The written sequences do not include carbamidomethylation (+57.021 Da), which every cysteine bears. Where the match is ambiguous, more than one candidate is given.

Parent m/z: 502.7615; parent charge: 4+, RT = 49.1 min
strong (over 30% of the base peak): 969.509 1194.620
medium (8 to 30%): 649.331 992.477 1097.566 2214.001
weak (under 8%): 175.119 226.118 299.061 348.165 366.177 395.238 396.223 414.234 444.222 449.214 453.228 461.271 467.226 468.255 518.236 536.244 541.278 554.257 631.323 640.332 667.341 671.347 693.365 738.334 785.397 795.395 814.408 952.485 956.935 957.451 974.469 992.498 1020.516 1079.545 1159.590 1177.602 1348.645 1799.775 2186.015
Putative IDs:
- EVHTSLFPQPVRDTPER: 0.99
Mods: none; Error: -0.2 ppm; Explained intensity: 73%; Cleavages seen: 8 of 16; Protein: Leucine-rich repeat-containing protein DDB_G0290503 (LOC113044981, A0A6P6JM75); Protein positions: 1181-1197; Residues whose order the peaks leave open: E1-H3, P10-E16
Peak labels: 1194.62 -> y10 | 969.51 -> y8 | 649.33 -> b6-H2O | 1097.57 -> y9 | 667.34 -> b6 | 536.24 -> b5-H2O | 226.12 -> internal-PQ | 952.49 -> y8-NH3 | 814.41 -> b7 | 175.12 -> y1 | 693.37 -> internal-PQPVRD | 554.26 -> b5 | 1177.60 -> y10-NH3 | 366.18 -> b3 | 467.23 -> b4 | 468.26 -> internal-PVRD | 671.35 -> y11++ | 348.17 -> b3-H2O | 449.21 -> b4-H2O

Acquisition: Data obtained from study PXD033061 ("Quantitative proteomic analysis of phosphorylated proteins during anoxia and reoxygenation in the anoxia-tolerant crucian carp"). The material is from Carassius carassius. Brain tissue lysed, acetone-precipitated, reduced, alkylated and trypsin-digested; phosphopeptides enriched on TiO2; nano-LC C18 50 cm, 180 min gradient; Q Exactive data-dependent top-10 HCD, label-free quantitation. The sample: material: brain; extract: phosphopeptides (TiO2 enrichment). enzyme=trypsin. Acquisition instrument: Q Exactive.